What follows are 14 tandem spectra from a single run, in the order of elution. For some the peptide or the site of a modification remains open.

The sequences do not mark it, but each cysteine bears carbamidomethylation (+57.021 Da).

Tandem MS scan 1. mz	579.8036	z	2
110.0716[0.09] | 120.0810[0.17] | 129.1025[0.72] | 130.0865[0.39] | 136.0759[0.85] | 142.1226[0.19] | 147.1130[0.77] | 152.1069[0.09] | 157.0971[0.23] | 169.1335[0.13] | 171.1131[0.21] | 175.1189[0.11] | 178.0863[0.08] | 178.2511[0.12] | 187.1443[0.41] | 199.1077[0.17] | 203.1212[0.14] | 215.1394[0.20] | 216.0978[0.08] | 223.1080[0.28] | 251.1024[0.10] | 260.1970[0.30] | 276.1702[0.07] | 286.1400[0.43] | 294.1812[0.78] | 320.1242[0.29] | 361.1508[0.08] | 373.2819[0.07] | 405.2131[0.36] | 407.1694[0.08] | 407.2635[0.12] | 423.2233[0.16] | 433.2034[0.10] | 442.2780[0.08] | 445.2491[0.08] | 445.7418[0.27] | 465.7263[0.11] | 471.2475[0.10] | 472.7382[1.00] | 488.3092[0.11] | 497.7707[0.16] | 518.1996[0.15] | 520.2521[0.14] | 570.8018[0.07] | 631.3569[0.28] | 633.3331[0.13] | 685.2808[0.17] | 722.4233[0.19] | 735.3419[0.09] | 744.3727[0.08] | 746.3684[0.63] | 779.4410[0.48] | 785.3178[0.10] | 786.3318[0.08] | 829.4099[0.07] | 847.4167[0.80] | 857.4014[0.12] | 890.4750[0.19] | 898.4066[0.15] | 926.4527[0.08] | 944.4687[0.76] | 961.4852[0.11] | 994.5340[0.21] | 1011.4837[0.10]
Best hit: YSQGPHDLIK isolated at M+1, confident, 99%
Mods: none
Bonds covered: 8 of 9
Observed mass: 1157.593 Da (M+1 peak)
What each peak is:
* 110.0716 = imm H
* 129.1025 = y1-H2O+
* 130.0865 = y1-NH3+
* 136.0759 = imm Y
* 147.1130 = y1+
* 223.1080 = a2+
* 251.1024 = b2+
* 260.1970 = y2+
* 361.1508 = b3-H2O+
* 373.2819 = y3+
* 407.1694 = internal-GPHD
* 445.2491 = y8-H2O++
* 445.7418 = y8-NH3++
* 488.3092 = y4+
* 497.7707 = y9++
* 722.4233 = y6+
* 779.4410 = y7+
* 785.3178 = b7+
* 890.4750 = y8-NH3+
* 898.4066 = b8+
* 994.5340 = y9+
* 1011.4837 = b9+

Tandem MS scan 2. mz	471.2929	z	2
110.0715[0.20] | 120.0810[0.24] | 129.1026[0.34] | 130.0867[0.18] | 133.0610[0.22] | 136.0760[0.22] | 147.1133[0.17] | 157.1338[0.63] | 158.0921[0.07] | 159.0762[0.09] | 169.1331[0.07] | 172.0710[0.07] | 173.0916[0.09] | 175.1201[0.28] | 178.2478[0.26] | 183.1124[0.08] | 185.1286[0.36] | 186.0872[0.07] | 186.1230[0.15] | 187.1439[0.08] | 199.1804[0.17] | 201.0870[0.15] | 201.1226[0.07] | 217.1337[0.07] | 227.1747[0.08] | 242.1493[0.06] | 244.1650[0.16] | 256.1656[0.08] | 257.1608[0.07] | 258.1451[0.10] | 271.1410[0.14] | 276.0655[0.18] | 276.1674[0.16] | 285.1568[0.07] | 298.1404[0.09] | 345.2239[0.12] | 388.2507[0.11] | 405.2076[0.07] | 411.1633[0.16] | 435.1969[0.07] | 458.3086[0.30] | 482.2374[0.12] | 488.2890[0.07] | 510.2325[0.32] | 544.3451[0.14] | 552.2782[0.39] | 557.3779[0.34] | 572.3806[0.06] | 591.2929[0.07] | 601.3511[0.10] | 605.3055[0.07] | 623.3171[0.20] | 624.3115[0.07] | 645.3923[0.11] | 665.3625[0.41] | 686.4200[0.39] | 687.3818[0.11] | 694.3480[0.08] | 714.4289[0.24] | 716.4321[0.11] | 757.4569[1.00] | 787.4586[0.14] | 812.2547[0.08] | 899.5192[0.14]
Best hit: ALAEVIVAR, confident, 99%
Mods: none
Bonds covered: 6 of 8
Observed mass: 940.571 Da
What each peak is:
* 157.1338 = a2+
* 158.0921 = y1-NH3+
* 175.1201 = y1+
* 185.1286 = b2+
* 256.1656 = b3+
* 345.2239 = y3+
* 458.3086 = y4+
* 557.3779 = y5+
* 686.4200 = y6+
* 757.4569 = y7+

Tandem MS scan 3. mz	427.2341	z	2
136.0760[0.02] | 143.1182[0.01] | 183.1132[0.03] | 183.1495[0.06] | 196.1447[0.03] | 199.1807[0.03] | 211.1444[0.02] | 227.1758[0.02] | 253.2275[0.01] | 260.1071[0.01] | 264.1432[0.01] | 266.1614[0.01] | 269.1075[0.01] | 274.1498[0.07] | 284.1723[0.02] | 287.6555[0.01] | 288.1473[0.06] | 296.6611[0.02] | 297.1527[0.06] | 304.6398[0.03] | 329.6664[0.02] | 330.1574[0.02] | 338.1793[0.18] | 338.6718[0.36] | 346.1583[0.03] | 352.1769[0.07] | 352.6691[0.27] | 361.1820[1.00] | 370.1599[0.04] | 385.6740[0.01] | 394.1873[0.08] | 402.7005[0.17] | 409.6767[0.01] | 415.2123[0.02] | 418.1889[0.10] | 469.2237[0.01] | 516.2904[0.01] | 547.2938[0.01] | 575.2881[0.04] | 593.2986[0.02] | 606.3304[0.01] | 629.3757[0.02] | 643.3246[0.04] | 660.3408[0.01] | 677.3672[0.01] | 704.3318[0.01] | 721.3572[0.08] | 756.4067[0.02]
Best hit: PILDMHK, unlikely, 30% / another sequence or form, likely, 70%
Observed mass: 852.454 Da
What each peak is:
* 183.1495 = a2+
* 211.1444 = b2+
* 266.1614 = y2-H2O+
* 284.1723 = y2+
* 415.2123 = y3+
* 643.3246 = y5+
* 756.4067 = y6+

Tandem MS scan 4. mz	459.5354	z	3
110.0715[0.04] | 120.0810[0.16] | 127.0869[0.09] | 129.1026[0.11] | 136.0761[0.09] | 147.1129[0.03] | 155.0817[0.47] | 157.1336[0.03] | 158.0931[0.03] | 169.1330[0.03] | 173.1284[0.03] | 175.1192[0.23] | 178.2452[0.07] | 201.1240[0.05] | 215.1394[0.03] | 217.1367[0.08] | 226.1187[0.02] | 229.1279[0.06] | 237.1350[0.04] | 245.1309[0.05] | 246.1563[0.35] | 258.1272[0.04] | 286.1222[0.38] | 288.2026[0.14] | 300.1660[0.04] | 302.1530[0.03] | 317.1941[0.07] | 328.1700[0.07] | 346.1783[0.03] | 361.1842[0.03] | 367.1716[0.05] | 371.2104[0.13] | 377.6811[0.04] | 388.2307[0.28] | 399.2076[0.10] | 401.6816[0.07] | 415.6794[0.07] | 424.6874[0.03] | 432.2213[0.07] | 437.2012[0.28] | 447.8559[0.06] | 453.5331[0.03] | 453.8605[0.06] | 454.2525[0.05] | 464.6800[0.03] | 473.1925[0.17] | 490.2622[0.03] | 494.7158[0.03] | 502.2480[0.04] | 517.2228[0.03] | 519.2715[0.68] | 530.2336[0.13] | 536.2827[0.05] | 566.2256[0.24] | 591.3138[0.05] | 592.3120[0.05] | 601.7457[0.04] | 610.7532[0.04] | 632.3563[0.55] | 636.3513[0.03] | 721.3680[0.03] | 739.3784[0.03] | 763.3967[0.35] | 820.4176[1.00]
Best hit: GVQVFFNDADAR with a calcium ion in place of two protons (+37.947 Da); the site is not settled, possible, 40% / another sequence or form, possible, 60%
Observed mass: 1375.584 Da
What each peak is:
* 120.0810 = imm F
* 129.1026 = a2+
* 158.0931 = y1-NH3+
* 175.1192 = y1+
* 229.1279 = y2-NH3+
* 246.1563 = y2+
* 361.1842 = y3+
* 432.2213 = y4+
* 453.5331 = precursor-H2O+++
* 453.8605 = precursor-NH3+++
* 601.7457 = y10-H2O++
* 610.7532 = y10++

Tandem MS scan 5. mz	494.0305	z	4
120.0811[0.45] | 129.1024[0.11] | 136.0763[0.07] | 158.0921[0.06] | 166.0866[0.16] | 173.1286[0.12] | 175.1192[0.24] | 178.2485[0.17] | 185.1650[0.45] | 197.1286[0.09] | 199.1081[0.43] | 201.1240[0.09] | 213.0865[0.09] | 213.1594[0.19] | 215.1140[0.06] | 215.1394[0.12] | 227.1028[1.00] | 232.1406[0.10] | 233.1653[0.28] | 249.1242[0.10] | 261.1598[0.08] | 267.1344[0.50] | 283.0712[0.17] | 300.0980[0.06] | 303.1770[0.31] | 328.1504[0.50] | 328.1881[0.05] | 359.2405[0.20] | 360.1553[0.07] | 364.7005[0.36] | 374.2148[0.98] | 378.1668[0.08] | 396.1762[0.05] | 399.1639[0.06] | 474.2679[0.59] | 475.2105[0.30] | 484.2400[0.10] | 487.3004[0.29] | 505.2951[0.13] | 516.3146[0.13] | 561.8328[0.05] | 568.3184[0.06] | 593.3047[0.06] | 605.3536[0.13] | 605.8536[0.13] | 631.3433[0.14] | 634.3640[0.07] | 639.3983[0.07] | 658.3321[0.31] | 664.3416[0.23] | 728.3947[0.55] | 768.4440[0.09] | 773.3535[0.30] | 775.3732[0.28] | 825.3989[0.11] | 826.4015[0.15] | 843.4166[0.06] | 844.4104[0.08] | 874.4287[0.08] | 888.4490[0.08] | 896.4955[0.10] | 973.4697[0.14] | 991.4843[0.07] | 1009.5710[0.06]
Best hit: LVHENAVSLLQEHLLTR isolated at M+1, probable, 90%
Mods: none
Bonds covered: 10 of 16
Observed mass: 1972.093 Da (M+1 peak)
What each peak is:
* 158.0921 = y1-NH3+
* 175.1192 = y1+
* 185.1650 = a2+
* 213.1594 = b2+
* 505.2951 = y8++
* 561.8328 = y9++
* 593.3047 = b5+
* 605.3536 = y10++
* 605.8536 = y10++ iso1
* 639.3983 = y5+
* 664.3416 = b6+
* 768.4440 = y6+
* 896.4955 = y7+
* 1009.5710 = y8+

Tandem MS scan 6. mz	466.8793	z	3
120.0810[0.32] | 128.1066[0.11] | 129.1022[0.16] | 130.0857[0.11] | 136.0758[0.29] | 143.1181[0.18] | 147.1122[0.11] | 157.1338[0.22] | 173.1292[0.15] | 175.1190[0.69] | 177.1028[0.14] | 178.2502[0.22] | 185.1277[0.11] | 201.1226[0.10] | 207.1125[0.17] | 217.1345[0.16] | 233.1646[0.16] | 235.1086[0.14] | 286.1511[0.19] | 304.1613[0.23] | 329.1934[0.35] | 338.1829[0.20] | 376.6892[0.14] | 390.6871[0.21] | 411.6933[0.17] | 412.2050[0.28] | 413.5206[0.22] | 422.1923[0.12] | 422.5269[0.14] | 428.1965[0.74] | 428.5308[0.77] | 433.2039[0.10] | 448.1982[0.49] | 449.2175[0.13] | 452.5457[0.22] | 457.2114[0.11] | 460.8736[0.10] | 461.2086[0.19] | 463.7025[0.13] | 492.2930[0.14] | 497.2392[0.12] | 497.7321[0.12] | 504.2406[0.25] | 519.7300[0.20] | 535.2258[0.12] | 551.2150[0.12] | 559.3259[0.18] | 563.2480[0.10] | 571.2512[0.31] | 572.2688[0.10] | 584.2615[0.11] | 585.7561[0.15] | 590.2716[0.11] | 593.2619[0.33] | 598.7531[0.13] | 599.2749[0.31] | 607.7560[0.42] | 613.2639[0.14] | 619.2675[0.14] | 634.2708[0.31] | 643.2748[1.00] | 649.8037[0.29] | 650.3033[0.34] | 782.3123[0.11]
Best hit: IALAMIEDAEER with a calcium ion in place of two protons (+37.947 Da); the site is not settled, probable, 90%
Observed mass: 1397.616 Da
What each peak is:
* 157.1338 = a2+
* 175.1190 = y1+
* 185.1277 = b2+
* 286.1511 = y2-H2O+
* 304.1613 = y2+
* 433.2039 = y3+
* 460.8736 = precursor-H2O+++
* 461.2086 = precursor-NH3+++
* 504.2406 = y4+
* 551.2150 = y9++
* 598.7531 = y10-H2O++
* 607.7560 = y10++
* 619.2675 = y5+
* 634.2708 = y11-H2O++
* 643.2748 = y11++

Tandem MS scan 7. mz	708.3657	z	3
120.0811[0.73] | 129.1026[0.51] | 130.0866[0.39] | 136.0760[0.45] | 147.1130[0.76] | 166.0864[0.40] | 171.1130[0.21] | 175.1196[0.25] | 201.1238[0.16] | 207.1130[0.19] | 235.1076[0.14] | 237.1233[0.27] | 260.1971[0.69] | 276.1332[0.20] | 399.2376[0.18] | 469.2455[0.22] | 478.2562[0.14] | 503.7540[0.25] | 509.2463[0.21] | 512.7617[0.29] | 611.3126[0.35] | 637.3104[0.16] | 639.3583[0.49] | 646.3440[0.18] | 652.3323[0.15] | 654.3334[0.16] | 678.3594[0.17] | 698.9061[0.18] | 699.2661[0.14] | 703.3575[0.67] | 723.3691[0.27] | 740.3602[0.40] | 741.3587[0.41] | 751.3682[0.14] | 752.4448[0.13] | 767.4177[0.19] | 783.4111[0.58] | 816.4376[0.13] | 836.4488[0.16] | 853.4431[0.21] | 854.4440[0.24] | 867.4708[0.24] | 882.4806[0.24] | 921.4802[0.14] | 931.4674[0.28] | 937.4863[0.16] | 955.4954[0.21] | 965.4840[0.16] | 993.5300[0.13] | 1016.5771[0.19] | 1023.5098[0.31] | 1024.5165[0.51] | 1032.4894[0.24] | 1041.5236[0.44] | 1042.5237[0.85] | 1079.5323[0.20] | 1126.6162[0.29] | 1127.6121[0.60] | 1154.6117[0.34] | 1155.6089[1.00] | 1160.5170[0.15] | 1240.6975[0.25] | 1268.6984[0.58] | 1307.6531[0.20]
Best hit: PGVTPAEAIENIDIGGPAM[+15.9949]VR, probable, 90%
Mods: oxidation on M19
Bonds covered: 9 of 20
Observed mass: 2122.075 Da
What each peak is:
* 175.1196 = y1+
* 639.3583 = y7-CH4SO+
* 646.3440 = y6+
* 652.3323 = b7+
* 703.3575 = y7+
* 723.3691 = b8+
* 752.4448 = y8-CH4SO+
* 816.4376 = y8+
* 836.4488 = b9+
* 867.4708 = y9-CH4SO+
* 931.4674 = y9+
* 1079.5323 = b11+
* 1307.6531 = b13+

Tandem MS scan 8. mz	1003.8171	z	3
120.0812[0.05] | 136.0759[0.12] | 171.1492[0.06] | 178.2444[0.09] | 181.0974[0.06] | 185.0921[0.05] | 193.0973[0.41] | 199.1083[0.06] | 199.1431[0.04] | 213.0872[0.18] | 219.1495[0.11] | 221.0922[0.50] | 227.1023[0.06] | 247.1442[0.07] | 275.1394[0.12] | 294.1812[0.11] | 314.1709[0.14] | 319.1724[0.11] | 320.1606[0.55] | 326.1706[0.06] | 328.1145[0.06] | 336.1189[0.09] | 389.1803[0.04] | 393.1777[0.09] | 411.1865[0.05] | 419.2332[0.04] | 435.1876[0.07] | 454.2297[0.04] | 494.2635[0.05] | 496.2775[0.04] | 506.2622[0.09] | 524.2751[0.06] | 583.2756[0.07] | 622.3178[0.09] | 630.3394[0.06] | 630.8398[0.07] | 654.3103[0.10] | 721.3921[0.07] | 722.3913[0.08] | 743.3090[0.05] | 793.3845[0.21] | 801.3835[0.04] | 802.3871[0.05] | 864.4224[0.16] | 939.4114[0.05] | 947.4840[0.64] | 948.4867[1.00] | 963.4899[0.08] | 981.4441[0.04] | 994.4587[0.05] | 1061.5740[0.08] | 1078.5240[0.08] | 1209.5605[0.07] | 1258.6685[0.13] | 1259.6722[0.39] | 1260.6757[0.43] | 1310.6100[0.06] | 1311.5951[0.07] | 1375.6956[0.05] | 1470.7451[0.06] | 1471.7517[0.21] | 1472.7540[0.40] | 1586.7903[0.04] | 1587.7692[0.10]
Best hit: FVIGDKNYNVNGVNYTMDVAPYVDSGR isolated at M+2, likely, 75% / FVIGDKNYNVN[+0.9840]GVNYTMDVAPYVDSGR isolated at M+1, unlikely, 10% / another sequence or form, unlikely, 15%
Observed mass: 3008.429 Da (M+2 peak)
What each peak is (first sequence):
* 120.0812 = imm F
* 136.0759 = imm Y
* 219.1495 = a2+
* 247.1442 = b2+
* 319.1724 = y3+
* 793.3845 = y7+
* 864.4224 = y8+
* 963.4899 = y9+
* 1078.5240 = y10+
* 1209.5605 = y11+
* 1310.6100 = y12+

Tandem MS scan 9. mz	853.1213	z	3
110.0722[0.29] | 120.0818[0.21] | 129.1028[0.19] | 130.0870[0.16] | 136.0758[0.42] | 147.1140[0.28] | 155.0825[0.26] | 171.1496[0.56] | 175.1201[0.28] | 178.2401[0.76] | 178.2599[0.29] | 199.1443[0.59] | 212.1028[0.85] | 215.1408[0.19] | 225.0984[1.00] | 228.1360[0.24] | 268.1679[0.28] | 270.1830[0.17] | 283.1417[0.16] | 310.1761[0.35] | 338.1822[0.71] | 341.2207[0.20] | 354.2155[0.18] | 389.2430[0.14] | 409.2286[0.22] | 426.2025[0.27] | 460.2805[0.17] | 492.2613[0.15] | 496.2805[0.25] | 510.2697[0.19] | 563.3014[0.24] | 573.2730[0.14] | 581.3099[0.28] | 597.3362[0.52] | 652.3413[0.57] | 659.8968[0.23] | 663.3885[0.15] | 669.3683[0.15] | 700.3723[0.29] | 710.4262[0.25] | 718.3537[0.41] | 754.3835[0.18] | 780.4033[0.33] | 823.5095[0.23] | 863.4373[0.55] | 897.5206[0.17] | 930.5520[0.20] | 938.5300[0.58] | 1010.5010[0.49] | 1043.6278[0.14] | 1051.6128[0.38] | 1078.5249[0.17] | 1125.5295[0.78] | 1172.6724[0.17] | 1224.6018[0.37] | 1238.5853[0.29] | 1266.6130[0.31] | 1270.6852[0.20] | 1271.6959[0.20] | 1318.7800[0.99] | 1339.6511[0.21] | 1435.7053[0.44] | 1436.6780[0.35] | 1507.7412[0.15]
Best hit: SHLATAAQTNQDPGLIDIIHALEK isolated at M+1, confident, 99%
Mods: none
Bonds covered: 16 of 23
Observed mass: 2556.342 Da (M+1 peak)
What each peak is:
* 110.0722 = imm H
* 129.1028 = y1-H2O+
* 130.0870 = y1-NH3+
* 147.1140 = y1+
* 155.0825 = internal-PG
* 225.0984 = b2+
* 268.1679 = internal-PGL
* 338.1822 = b3+
* 389.2430 = y3+
* 409.2286 = b4+
* 460.2805 = y4+
* 492.2613 = b5-H2O+
* 496.2805 = internal-PGLID
* 510.2697 = b5+
* 563.3014 = b6-H2O+
* 581.3099 = b6+
* 597.3362 = y5+
* 652.3413 = b7+
* 659.8968 = y12++
* 710.4262 = y6+
* 780.4033 = b8+
* 823.5095 = y7+
* 863.4373 = b9-H2O+
* 938.5300 = y8+
* 1051.6128 = y9+
* 1238.5853 = b12+
* 1318.7800 = y12+

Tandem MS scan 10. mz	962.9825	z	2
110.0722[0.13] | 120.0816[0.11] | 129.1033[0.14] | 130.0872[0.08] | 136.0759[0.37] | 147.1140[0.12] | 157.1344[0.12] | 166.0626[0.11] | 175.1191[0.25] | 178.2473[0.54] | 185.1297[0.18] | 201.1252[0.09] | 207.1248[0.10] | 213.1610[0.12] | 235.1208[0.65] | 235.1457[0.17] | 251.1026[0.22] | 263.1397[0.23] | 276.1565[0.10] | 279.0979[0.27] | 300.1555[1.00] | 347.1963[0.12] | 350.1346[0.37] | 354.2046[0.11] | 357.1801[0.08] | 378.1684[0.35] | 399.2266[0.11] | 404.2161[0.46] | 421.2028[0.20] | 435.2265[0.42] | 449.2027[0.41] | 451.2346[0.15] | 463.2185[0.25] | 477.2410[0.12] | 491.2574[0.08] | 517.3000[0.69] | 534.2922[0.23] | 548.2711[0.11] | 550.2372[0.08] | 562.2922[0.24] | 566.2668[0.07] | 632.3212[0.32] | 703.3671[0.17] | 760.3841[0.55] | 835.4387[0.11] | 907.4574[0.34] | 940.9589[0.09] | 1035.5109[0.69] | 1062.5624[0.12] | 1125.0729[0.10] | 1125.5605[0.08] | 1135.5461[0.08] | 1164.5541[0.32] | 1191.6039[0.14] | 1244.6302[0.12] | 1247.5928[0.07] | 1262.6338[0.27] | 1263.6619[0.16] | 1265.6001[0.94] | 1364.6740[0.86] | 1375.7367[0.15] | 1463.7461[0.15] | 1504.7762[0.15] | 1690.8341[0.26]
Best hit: PHWEIAENLGIVDFER, confident, 99%
Mods: none
Bonds covered: 10 of 15
Observed mass: 1923.950 Da
What each peak is:
* 110.0722 = imm H
* 120.0816 = imm F
* 175.1191 = y1+
* 207.1248 = a2+
* 235.1208 = b2+
* 357.1801 = internal-ENL
* 421.2028 = b3+
* 451.2346 = y3+
* 550.2372 = b4+
* 566.2668 = y4+
* 835.4387 = y7+
* 1062.5624 = y9+
* 1191.6039 = y10+
* 1244.6302 = y11-H2O+
* 1262.6338 = y11+
* 1375.7367 = y12+
* 1504.7762 = y13+
* 1690.8341 = y14+

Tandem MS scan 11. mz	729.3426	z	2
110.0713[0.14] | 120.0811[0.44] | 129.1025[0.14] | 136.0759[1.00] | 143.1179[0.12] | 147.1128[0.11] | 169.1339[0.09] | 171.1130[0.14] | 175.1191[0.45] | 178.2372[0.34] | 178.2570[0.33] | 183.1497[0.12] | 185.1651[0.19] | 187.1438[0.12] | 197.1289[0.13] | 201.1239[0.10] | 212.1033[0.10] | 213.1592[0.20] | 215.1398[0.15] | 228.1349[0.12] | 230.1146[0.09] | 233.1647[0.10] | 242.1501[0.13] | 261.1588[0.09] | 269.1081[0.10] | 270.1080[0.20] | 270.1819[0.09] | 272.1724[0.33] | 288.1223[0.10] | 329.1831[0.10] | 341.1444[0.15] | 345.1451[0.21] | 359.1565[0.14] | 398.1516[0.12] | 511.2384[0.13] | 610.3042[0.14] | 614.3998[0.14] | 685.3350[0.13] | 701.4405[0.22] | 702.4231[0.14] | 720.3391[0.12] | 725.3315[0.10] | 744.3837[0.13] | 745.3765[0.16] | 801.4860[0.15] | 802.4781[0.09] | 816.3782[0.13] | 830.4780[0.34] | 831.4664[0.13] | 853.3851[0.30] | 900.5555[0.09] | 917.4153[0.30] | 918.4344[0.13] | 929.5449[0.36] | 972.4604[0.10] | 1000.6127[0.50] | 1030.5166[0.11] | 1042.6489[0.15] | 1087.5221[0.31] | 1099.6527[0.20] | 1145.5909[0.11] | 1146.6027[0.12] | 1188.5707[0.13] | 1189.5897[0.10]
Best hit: MHELVDQFLYY, probable, 85% / another sequence or form, unlikely, 15%
Mods: none
Bonds covered: 7 of 10
Observed mass: 1456.671 Da
What each peak is:
* 110.0713 = imm H
* 120.0811 = imm F
* 136.0759 = imm Y
* 269.1081 = b2+
* 345.1451 = y2+
* 398.1516 = b3+
* 511.2384 = b4+
* 610.3042 = b5+
* 720.3391 = precursor-H2O++
* 725.3315 = b6+
* 853.3851 = b7+
* 1189.5897 = y9+

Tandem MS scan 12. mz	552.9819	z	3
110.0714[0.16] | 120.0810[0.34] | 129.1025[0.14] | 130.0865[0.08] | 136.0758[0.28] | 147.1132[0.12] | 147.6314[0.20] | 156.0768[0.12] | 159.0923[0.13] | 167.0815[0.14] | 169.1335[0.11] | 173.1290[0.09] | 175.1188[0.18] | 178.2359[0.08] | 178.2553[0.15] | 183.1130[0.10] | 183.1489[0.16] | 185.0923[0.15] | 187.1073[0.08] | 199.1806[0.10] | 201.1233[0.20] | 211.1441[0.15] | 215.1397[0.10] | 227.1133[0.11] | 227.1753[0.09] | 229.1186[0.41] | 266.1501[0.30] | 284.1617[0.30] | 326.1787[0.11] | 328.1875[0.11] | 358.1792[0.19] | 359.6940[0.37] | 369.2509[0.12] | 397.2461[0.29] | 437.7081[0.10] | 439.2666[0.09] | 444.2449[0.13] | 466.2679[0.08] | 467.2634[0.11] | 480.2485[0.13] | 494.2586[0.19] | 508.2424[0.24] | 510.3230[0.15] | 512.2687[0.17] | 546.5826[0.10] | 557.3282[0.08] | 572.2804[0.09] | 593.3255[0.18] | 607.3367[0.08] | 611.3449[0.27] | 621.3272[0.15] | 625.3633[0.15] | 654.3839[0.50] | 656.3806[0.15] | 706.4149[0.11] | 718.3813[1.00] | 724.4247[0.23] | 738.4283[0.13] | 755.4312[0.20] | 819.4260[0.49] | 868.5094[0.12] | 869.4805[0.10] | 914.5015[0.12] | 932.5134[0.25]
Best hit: IDVPSVLLTPIM[+15.9949]VDK isolated at M+1, confident, 99%
Mods: oxidation on M12
Bonds covered: 10 of 14
Observed mass: 1655.924 Da (M+1 peak)
What each peak is:
* 129.1025 = y1-H2O+
* 130.0865 = y1-NH3+
* 147.1132 = y1+
* 167.0815 = internal-PS-H2O
* 183.1489 = internal-PI-CO
* 185.0923 = internal-PS
* 187.1073 = internal-SV
* 199.1806 = internal-LL-CO
* 201.1233 = a2+
* 211.1441 = internal-PI
* 215.1397 = internal-LT
* 227.1753 = internal-LL
* 229.1186 = b2+
* 266.1501 = internal-VPS-H2O
* 284.1617 = internal-VPS
* 328.1875 = b3+
* 358.1792 = internal-PIM[+15.9949]
* 359.6940 = y6++
* 397.2461 = internal-PSVL
* 444.2449 = y4-CH4SO+
* 494.2586 = b5-H2O+
* 508.2424 = y4+
* 512.2687 = b5+
* 557.3282 = y5-CH4SO+
* 593.3255 = b6-H2O+
* 611.3449 = b6+
* 621.3272 = y5+
* 654.3839 = y6-CH4SO+
* 706.4149 = b7-H2O+
* 718.3813 = y6+
* 724.4247 = b7+
* 755.4312 = y7-CH4SO+
* 819.4260 = y7+
* 868.5094 = y8-CH4SO+
* 914.5015 = y8-H2O+
* 932.5134 = y8+

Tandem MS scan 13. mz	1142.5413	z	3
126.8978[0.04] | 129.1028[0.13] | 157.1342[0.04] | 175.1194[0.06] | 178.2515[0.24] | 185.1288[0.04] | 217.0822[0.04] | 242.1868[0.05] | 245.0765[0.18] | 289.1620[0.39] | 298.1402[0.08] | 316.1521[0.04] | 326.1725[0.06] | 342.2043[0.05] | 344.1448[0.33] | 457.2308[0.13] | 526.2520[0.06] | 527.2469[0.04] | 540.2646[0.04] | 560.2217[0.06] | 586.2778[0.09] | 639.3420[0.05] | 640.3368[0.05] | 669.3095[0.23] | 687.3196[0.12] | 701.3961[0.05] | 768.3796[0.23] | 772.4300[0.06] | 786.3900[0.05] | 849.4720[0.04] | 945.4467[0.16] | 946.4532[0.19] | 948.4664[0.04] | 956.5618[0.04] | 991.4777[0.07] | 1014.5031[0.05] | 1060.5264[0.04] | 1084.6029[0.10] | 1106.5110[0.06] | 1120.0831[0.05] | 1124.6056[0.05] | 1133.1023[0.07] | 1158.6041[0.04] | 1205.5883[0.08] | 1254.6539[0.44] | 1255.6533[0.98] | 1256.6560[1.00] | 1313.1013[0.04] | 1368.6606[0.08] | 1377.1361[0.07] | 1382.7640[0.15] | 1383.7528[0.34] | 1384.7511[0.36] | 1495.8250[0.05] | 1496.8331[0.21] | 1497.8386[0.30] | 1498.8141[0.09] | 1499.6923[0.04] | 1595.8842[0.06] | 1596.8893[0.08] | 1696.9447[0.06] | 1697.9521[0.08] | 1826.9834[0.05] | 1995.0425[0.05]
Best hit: DTVEDIKGEFPEVTVEHMYVDNCAMQLVR isolated at M+1, probable, 90%
Mods: only the fixed ones
Bonds covered: 9 of 28
Observed mass: 3424.602 Da (M+1 peak)
What each peak is:
* 175.1194 = y1+
* 217.0822 = b2+
* 298.1402 = b3-H2O+
* 316.1521 = b3+
* 560.2217 = b5+
* 991.4777 = y8+
* 1106.5110 = y9+
* 1205.5883 = y10+
* 1368.6606 = y11+
* 1499.6923 = y12+

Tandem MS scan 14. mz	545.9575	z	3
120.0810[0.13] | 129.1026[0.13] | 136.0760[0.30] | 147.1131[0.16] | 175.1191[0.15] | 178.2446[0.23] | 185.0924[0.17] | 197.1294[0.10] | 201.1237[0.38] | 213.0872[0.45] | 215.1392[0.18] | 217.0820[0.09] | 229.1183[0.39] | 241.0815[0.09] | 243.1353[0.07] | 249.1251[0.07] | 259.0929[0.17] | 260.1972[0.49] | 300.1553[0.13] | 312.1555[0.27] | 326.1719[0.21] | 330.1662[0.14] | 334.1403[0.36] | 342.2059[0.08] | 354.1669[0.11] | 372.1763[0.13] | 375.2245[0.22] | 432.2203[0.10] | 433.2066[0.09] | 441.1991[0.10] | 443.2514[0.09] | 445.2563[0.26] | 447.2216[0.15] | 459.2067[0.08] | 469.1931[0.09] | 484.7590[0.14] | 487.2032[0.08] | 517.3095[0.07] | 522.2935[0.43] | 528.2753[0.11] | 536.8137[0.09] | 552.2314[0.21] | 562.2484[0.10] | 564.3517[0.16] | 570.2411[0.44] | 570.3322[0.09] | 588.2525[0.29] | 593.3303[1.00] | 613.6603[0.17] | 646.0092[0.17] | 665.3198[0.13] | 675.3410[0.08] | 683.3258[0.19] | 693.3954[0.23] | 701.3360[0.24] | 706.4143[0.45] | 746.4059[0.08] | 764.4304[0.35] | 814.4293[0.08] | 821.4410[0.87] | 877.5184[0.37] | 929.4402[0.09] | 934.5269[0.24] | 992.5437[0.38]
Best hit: EEIDTLLDIAFDLK isolated at M+1, confident, 99%
Mods: none
Bonds covered: 12 of 13
Observed mass: 1634.851 Da (M+1 peak)
What each peak is:
* 120.0810 = imm F
* 129.1026 = y1-H2O+
* 147.1131 = y1+
* 197.1294 = internal-TL-H2O
* 201.1237 = internal-ID-CO
* 215.1392 = internal-TL
* 217.0820 = internal-DT
* 229.1183 = internal-ID
* 241.0815 = b2-H2O+
* 243.1353 = internal-EI
* 259.0929 = b2+
* 260.1972 = y2+
* 300.1553 = internal-DIA
* 312.1555 = internal-IDT-H2O
* 330.1662 = internal-IDT
* 334.1403 = internal-AFD
* 342.2059 = internal-LLD
* 354.1669 = b3-H2O+
* 372.1763 = b3+
* 375.2245 = y3+
* 443.2514 = internal-IDTL
* 447.2216 = internal-DIAF
* 459.2067 = a4+
* 469.1931 = b4-H2O+
* 487.2032 = b4+
* 522.2935 = y4+
* 570.2411 = b5-H2O+
* 588.2525 = b5+
* 593.3303 = y5+
* 683.3258 = b6-H2O+
* 701.3360 = b6+
* 706.4143 = y6+
* 821.4410 = y7+
* 929.4402 = b8+
* 934.5269 = y8+

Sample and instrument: The analysed material came from Moorella thermoacetica ATCC 39073. The sample: strain: ATCC 39073. Proteins were digested with trypsin. Data were collected with HCD fragmentation on Orbitrap Fusion Lumos.